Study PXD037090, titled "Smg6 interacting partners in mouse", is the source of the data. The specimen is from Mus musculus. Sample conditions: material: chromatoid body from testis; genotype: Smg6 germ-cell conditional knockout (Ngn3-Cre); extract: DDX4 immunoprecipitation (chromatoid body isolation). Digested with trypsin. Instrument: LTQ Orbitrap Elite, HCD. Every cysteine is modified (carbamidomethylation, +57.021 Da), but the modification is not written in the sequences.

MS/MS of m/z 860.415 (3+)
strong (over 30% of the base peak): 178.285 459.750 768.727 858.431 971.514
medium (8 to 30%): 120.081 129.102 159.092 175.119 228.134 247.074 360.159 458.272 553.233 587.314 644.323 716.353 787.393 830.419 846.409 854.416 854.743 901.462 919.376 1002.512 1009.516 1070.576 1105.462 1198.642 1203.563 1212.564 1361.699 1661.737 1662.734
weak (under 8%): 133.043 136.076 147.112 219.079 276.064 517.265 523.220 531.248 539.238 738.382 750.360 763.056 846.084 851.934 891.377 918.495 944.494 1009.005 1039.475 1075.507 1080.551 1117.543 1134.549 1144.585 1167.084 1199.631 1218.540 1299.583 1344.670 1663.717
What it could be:
#1 CDMRENLWLNLTDGSILCGRR, 99%
PTMs: only the fixed ones; Formula: C106H175N35O34S3; Theoretical neutral mass: 2578.2203 Da; Share of listed intensity explained: 50%; Cleavages seen: 10 of 20; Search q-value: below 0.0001; From protein: Ubiquitin carboxyl-terminal hydrolase 5 (Usp5, P56399); Position in protein: 202-222; Species: Mus musculus; Measured neutral mass: 2578.223 Da
Ions assigned: y(8)²⁺ = 459.750; y(19)³⁺ = 768.727; precursor-NH3³⁺ = 854.743; y(1) = 175.119; W immonium = 159.092; b(13) isotope = 1662.734; b(7) = 919.376; b(13) = 1661.737; y(5)-NH3 = 644.323; precursor-H2O³⁺ = 854.416; b(8) = 1105.462; y(12) = 1361.699; y(8)-NH3 = 901.462; y(17)²⁺ isotope = 1009.516; b(8)²⁺ = 553.233; b(9) = 1218.540; a(1) = 133.043; y(9)²⁺ = 517.265; y(10)-NH3 = 1117.543; y(17)²⁺ = 1009.005; y(12)-NH3 = 1344.670; y(16)²⁺ = 944.494; b(2) = 276.064; y(10) = 1134.549; y(8) = 918.495; y(4)-NH3 = 531.248; a(7) = 891.377